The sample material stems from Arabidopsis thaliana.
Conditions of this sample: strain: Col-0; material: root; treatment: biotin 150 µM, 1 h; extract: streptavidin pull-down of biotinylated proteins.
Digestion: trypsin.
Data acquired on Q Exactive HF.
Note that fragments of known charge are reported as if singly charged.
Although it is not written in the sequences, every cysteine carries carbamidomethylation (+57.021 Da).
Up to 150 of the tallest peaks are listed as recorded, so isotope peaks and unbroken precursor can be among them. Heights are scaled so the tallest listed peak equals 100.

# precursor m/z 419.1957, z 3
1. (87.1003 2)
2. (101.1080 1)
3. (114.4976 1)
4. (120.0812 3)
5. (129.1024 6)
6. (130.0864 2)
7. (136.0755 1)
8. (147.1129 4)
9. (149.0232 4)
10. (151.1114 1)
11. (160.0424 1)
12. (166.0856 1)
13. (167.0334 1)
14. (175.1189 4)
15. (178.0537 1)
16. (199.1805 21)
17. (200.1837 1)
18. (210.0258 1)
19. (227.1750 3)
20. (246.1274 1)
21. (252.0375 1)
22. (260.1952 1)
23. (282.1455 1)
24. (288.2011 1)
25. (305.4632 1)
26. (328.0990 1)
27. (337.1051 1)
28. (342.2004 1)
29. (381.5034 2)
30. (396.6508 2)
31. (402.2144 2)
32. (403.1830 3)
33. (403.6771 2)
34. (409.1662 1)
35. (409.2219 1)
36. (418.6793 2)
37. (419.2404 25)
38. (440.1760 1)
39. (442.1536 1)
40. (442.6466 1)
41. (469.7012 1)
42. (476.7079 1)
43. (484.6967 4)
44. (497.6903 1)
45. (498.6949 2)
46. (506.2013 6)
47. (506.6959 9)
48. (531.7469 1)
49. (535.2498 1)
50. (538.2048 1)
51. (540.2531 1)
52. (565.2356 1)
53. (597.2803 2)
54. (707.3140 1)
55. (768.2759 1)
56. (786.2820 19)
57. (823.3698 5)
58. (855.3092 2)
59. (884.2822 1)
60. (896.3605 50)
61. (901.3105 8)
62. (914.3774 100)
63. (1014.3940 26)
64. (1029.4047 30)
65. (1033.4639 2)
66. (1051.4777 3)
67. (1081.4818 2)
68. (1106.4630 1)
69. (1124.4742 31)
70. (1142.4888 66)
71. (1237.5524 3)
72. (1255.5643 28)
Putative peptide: LIDPLMDCLK, carrying a calcium ion in place of two protons (+37.947 Da) at an undetermined site
Conf.: low, 40%
Peaks accounted for: 147.1129 is y1 | 260.1952 is y2 | 409.1662 is y6^2 | 914.3774 is y7 | 305.4632 is y7^3 | 1029.4047 is y8 | 1142.4888 is y9 | 381.5034 is y9^3 | 227.1750 is b2 | 342.2004 is b3 | 129.1024 is y1-H2O | 130.0864 is y1-NH3 | 402.2144 is y3-H2O | 896.3605 is y7-H2O | 506.2013 is y8-H2O^2 | 506.6959 is y8-NH3^2 | 1124.4742 is y9-H2O | 199.1805 is a2 | 1255.5643 is precursor | 768.2759 is internal PLMD[Cation:Ca]CL | 101.1080 is imm(K) | 200.1837 is a2 13C